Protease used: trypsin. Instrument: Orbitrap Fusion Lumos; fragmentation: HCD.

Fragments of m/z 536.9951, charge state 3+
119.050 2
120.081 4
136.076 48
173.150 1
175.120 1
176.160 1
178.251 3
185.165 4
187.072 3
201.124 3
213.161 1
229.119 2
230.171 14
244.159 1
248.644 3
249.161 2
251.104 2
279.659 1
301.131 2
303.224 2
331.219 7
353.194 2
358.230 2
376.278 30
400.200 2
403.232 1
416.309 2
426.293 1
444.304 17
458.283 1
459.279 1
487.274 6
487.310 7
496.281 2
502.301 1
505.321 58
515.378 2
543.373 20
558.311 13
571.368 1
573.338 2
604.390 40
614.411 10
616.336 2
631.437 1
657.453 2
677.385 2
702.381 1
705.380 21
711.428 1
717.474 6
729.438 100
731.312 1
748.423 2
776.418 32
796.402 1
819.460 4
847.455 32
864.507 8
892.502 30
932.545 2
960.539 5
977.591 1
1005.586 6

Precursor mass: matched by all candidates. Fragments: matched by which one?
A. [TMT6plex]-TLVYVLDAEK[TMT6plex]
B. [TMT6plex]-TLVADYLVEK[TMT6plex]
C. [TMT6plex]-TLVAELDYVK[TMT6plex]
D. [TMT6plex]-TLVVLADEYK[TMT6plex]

B, sequence [TMT6plex]-TLVADYLVEK[TMT6plex].

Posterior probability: 0.99
Fragment matches: immonium Y at 136.076, LV-CO internal at 185.165, AD internal at 187.072, VE-CO internal at 201.124, LV internal at 213.161, VE internal at 229.119, whole tag at 230.171, y_2-H2O++ at 244.159, a_1 at 303.224, b_1 at 331.219, y_1 at 376.278, a_2 at 416.309, b_2-H2O at 426.293, b_2 at 444.304, y_2-H2O at 487.310, y_2 at 505.321, a_3 at 515.378, b_3 at 543.373, y_3 at 604.390, b_4 at 614.411, b_5-H2O at 711.428, y_4 at 717.474, b_5 at 729.438, a_6 at 864.507, b_6 at 892.502, a_7 at 977.591, b_7 at 1005.586